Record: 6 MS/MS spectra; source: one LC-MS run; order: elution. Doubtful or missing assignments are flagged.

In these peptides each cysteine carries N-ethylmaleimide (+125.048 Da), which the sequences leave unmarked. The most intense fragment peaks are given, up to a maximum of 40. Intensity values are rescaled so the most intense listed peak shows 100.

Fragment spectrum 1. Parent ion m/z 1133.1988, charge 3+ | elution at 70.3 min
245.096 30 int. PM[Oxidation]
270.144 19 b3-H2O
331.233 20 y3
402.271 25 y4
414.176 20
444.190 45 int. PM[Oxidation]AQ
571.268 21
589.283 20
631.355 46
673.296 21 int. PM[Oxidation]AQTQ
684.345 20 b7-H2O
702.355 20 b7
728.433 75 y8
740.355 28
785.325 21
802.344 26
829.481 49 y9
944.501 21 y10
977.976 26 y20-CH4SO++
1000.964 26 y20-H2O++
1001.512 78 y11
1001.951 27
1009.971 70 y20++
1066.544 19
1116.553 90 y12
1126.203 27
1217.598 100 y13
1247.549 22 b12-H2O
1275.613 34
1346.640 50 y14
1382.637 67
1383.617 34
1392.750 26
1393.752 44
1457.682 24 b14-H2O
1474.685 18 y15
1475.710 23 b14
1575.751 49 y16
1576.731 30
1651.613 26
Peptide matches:
* ISSVSEVMTDSELPM[Oxidation]AQTQETN[Deamidated]GDTPASAALAK via the M+1 peak	very likely, 90%
Modifications: oxidation on M15 and deamidation on N22

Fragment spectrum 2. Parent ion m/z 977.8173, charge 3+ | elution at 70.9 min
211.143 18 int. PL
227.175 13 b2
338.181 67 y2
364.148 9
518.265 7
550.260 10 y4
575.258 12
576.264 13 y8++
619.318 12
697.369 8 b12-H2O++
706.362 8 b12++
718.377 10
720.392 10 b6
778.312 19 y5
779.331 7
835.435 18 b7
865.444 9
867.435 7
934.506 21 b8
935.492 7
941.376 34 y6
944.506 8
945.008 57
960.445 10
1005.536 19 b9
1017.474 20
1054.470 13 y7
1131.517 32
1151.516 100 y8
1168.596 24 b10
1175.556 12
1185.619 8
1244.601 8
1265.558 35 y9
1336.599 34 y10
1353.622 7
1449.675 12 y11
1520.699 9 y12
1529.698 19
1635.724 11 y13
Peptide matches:
* IIENLHDVAYKN[Deamidated]ALANPLYCPDYR	very likely, 90%
Modifications: deamidation on N12

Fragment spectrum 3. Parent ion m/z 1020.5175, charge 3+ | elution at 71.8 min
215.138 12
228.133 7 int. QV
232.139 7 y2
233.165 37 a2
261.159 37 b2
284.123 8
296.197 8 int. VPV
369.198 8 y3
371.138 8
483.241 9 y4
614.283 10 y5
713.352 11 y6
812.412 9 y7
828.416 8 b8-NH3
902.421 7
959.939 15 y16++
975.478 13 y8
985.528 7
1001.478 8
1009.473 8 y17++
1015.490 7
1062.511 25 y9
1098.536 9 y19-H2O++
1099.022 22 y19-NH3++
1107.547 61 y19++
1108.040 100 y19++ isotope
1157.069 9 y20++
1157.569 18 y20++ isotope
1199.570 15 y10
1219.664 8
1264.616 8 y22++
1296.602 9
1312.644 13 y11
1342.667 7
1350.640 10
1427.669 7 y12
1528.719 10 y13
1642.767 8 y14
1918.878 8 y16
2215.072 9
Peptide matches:
* IFVGNSQVPVVFENTDLHSYVVMNHGR via the M+1 peak	likely, 75%
* IFVGN[Deamidated]SQVPVVFENTDLHSYVVMNHGR	long shot, 25%
The extra dalton could be deamidation or an isotope peak.

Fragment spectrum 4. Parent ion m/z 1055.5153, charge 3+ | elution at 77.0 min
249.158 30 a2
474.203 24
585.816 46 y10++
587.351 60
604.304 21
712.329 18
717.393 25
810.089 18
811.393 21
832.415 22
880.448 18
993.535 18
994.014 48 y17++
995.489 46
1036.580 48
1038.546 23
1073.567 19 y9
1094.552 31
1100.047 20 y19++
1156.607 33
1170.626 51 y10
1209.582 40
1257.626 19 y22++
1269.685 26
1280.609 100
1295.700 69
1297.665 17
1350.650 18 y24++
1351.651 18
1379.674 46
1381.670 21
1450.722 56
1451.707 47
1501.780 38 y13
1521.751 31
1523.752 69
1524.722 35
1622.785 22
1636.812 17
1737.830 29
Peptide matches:
* YLWDASVEPDPEKMPSFPPNYGLPERK via the M+2 peak	very likely, 90%
Modifications: none

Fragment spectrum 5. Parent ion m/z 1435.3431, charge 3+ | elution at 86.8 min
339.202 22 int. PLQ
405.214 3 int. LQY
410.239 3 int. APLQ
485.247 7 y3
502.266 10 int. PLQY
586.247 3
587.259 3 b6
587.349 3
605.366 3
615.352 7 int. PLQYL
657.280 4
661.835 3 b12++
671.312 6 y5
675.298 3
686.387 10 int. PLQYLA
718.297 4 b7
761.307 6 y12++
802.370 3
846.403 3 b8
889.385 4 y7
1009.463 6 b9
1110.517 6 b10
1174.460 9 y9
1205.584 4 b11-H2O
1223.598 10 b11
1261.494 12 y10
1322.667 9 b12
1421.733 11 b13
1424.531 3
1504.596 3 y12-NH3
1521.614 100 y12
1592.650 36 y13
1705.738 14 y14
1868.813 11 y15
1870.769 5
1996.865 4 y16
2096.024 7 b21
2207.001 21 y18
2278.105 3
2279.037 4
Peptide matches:
* LTDADAMKYTIVVSATASDAAPLQYLAPYSGCSMGEYFR via the M+2 peak	near certain, 99%
Modifications: only the fixed ones

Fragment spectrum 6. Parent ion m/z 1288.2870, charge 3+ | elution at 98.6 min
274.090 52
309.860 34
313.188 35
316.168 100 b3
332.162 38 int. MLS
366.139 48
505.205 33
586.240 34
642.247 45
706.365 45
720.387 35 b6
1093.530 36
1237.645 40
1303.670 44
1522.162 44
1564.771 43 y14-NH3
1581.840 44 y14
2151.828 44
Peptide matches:
* MAILQYVTESM[Oxidation]AYMLSANMDQGFKDFQIEAAISK via the M+2 peak	long shot, 20%
* MAILQYVTESMAYM[Oxidation]LSANMDQGFKDFQIEAAISK via the M+2 peak	long shot, 20%
* MAILQYVTESMAYMLSANM[Oxidation]DQGFKDFQIEAAISK via the M+2 peak	long shot, 15%
The fragments leave the site open.

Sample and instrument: Sampled organism(s): Rattus norvegicus. Recorded for this sample: material: cardiac mitochondria; treatment: ex vivo ischemia-reperfusion; medium: hyperglycemic Krebs-Henseleit buffer. The digest was prepared with trypsin. Mass spectrometer: Q Exactive HF.